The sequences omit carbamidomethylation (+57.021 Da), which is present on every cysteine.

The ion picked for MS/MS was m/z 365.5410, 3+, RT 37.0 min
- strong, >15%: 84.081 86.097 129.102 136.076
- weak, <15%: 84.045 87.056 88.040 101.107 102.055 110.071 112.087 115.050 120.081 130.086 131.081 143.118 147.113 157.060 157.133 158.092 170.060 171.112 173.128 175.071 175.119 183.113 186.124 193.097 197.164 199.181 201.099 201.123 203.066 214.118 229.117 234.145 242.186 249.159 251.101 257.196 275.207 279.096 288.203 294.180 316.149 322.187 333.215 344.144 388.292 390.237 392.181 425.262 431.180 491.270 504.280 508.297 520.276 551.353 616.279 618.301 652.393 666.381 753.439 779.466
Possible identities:
  ISDLDYIKK, probability 99%
Chemical formula: C50H83N11O16; Calculated mass: 1093.6019 Da; Mass error: -0.7 ppm; Matched intensity: 74%; Bond coverage: 8 of 8; Source protein: Phosphatidylinositol 3-kinase (DPMN_058202, A0A9D4HFU8); Organism: Dreissena polymorpha; Precursor neutral mass: 1093.601 Da; Stretches of unproven order: none
Fragment assignments:
147.113	y1 +K
275.207	y2 +K
388.292	y3 +I
551.353	y4 +Y
666.381	y5 +D
779.466	y6 +L
390.237	y6++
491.270	y8++ +SD
201.123	b2 +IS
316.149	b3 +D
129.102	y1-H2O
130.086	y1-NH3
257.196	y2-H2O
183.113	b2-H2O
173.128	a2
175.071	internal-SD-CO
203.066	internal-SD
229.117	internal-DL
242.186	internal-IK
251.101	internal-DY-CO
279.096	internal-DY
344.144	internal-DLD
392.181	internal-LDY
431.180	internal-SDLD
520.276	internal-DYIK
84.081	imm. K-NH3
86.097	imm. L/I
88.040	imm. D
101.107	imm. K
136.076	imm. Y

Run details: Sample from Dreissena polymorpha. Protease used: trypsin. The instrument used was Q Exactive.